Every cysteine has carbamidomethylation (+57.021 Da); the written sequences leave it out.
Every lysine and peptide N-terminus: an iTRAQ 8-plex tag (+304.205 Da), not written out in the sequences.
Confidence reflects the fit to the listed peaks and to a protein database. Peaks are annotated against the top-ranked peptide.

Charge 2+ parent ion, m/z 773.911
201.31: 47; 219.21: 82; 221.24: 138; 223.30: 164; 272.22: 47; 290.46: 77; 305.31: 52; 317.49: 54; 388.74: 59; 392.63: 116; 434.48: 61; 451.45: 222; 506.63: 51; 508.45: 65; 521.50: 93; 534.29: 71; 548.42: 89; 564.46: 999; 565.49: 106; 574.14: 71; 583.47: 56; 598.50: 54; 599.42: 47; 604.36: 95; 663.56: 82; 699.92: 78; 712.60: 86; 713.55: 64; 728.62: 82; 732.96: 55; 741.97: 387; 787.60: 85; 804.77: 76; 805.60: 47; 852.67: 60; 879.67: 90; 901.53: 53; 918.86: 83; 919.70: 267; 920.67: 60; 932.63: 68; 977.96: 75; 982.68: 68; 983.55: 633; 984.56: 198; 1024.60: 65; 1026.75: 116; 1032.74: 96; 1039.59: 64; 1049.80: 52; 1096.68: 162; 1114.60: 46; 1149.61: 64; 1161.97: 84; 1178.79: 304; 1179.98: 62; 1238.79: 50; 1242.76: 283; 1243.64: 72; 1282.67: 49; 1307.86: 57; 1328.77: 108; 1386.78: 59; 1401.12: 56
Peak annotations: 451.45 is y1 | 564.46 is y2 | 879.67 is y5 | 1026.75 is y6 | 521.50 is b2 | 983.55 is b6 | 1096.68 is b7 | 434.48 is y1-NH3 | 565.49 is y2 iso1 | 984.56 is b6 iso1
Peptide candidates:
  SEM[Oxidation]EADIK | highly likely, 95%
Explained intensity: 36% | From protein: Protein associated with LIN7 2, MAGUK p55 family member (Pals2, B5DFE0) | Residues: 419-426 | Precursor neutral mass: 1545.807 Da | Stretches of unproven order: S1-E2, E4-D6

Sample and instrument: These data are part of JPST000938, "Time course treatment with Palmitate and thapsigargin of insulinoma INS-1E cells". Sample: Rattus rattus. Sample details: material: INS-1E insulinoma cells; strain: INS-1E. The peptides result from digestion with trypsin. Instrument: LTQ Orbitrap Velos; fragmentation: CID. The fragment scans are low resolution (about ±0.5 m/z).